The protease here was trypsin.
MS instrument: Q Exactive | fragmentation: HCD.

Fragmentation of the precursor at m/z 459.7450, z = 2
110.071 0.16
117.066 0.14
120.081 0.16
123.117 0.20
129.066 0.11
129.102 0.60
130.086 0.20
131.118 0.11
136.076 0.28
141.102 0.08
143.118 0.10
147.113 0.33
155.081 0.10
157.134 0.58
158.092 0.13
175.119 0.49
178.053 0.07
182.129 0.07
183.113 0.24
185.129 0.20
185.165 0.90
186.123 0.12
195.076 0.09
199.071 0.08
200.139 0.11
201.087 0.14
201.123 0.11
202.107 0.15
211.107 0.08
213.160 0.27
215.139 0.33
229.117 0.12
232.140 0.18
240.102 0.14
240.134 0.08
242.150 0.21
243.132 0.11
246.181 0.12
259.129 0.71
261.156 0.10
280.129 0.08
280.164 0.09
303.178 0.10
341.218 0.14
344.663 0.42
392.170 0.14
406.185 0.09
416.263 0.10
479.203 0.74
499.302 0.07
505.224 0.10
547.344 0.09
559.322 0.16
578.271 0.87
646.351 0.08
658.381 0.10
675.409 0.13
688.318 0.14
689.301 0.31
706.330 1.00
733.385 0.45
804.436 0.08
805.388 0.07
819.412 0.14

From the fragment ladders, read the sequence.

The neutral mass of the precursor (m/z 459.7450, 2+) is 917.475 Da.

From a start of water plus a proton (19.018), the y ions read from the C-terminal end:
y1 175.119: +156.101 = R
y2 232.140: +57.021 = G
y3 392.170: +160.030 = C(+57.02)
y4 479.203: +87.033 = S
y5 578.271: +99.068 = V
y6 706.330: +128.059 = Q
y7 819.412: +113.082 = L/I
The last y ion falls 99.07 short of MH+, which corresponds to V

The b ladder begins at 1.007 (a proton) and is read from the N-terminus:
b2 213.160: +212.153 = a gap consistent with L/I + V
b3 341.218: +128.058 = Q

Peptide: VLQVSC(+57.02)GR | calculated mass: 917.475 Da. The mass differences alone cannot distinguish L from I.

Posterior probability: 0.99
Labelled peaks: 706.33 -> y6; 185.17 -> a2; 578.27 -> y5; 479.20 -> y4; 175.12 -> y1; 344.66 -> y6-18^2+; 689.30 -> y6-17; 213.16 -> b2; 242.15 -> internal LQ; 232.14 -> y2; 819.41 -> y7; 240.10 -> y4^2+; 392.17 -> y3; 341.22 -> b3; 688.32 -> y6-18; 158.09 -> y1-17